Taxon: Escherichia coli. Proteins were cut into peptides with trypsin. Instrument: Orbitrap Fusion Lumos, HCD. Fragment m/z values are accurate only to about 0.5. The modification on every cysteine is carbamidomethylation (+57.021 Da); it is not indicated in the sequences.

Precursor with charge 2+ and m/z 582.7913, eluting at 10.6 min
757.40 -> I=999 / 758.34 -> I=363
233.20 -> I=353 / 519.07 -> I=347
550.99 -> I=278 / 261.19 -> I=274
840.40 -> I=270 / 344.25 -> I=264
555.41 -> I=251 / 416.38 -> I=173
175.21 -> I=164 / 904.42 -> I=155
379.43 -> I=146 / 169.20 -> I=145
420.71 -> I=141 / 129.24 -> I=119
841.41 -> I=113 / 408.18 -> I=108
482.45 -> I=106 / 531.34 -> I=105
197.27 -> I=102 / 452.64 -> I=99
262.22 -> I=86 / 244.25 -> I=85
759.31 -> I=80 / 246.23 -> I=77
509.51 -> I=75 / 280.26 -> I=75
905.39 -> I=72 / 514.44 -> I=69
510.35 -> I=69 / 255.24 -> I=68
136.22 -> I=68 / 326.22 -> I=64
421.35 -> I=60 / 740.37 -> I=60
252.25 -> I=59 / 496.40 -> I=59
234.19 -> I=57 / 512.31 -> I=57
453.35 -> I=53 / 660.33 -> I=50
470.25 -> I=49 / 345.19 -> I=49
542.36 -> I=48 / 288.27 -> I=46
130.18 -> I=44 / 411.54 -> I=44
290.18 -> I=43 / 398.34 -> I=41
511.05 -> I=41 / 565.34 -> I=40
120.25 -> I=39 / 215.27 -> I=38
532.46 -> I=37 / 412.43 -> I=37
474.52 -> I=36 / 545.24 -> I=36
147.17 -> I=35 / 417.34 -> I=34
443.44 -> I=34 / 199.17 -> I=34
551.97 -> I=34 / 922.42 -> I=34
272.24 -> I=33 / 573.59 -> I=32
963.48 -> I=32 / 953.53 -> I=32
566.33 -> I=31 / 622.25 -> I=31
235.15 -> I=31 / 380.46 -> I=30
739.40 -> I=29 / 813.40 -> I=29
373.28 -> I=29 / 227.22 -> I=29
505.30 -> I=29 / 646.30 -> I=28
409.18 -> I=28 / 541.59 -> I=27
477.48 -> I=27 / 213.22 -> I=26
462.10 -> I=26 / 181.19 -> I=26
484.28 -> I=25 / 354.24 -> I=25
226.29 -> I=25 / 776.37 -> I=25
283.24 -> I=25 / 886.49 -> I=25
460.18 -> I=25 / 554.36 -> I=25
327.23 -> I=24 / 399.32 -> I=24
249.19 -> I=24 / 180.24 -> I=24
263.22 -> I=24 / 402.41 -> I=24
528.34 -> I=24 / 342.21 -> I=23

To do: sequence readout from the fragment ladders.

In neutral form, the 2+ precursor at m/z 582.7913 has a mass of 1163.568 Da.

Stepping through the y ions from the C-terminus, beginning from water plus a proton (19.018):
y1 175.21: +156.19 = R
y2 288.27: +113.06 = L/I
y3 416.38: +128.11 = K/Q
y4 531.34: +114.96 = D
y5 660.33: +128.99 = E
y6 757.40: +97.07 = P
y7 904.42: +147.02 = tentatively F, or M(+15.99)
Gap from the last y ion to MH+: 260.16 = a gap consistent with E + M, or F + L/I, or L/I + M(+15.99), or P + Y

b ions, from the N-terminus, starting at a proton (1.007):
b2 261.19: +260.18 = a gap consistent with E + M, or F + L/I, or L/I + M(+15.99), or P + Y
b3 408.18: +146.99 = tentatively F, or M(+15.99)
b4 505.30: +97.12 = P

These steps get as far as (260.18 Da)(146.99 Da)PED(K/Q)LR, leaving the gaps open. Leu and Ile weigh the same, so both are written L.

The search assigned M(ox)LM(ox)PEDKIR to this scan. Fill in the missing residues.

- M(ox)L: calculated 260.119, observed 260.18
- M(ox): calculated 147.035, observed 146.99
Calculated mass 1163.568 Da; observed 1163.568 Da.

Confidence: 99%
Marked peaks:
mz,ion
175.21,y1
233.20,a2
261.19,b2
288.27,y2
379.43,y6^2
398.34,y3-H2O
408.18,b3
409.18,b3+i
416.38,y3
417.34,y3+i
452.64,y7^2
505.30,b4
531.34,y4
532.46,y4+i
660.33,y5
739.40,y6-H2O
740.37,y6-NH3
757.40,y6
758.34,y6+i
886.49,y7-H2O
904.42,y7
905.39,y7+i